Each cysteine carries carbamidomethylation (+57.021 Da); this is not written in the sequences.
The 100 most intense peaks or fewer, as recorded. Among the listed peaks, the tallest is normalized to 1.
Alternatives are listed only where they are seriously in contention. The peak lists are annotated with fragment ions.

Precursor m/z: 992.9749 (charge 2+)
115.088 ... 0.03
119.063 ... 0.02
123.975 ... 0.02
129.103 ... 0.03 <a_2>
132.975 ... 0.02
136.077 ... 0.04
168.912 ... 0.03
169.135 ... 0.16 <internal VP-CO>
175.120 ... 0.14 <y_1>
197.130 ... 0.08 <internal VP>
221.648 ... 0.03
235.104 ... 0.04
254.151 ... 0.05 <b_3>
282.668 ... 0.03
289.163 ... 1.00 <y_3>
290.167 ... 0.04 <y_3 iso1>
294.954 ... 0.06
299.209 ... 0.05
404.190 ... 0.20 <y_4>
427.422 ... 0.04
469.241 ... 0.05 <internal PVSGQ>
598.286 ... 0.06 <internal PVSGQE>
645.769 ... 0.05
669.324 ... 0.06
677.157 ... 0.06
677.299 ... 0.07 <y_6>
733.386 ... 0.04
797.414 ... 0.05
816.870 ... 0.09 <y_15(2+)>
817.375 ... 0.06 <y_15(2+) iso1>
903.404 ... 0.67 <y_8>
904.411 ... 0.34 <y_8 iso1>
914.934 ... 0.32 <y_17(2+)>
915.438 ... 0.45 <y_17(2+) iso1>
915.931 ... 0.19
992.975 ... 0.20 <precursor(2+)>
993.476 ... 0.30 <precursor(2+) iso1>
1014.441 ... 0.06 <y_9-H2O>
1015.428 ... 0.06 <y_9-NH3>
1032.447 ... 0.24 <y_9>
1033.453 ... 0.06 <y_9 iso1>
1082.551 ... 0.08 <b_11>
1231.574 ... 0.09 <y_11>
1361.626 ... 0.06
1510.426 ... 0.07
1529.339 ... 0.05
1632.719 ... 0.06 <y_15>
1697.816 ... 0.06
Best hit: GVPVSGQEAKEPESWDGGR
Confidence: almost certain
Mods: none
Elemental formula: C84H129N25O31
Monoisotopic mass: 1983.9286 Da
Intensity explained: 82%
Order not shown by the fragments: G1-V2, S5-E8, A9-K10, P12-E13, S14-W15

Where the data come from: organism=Homo sapiens. Proteins were cut into peptides with trypsin. The spectra were recorded with HCD fragmentation.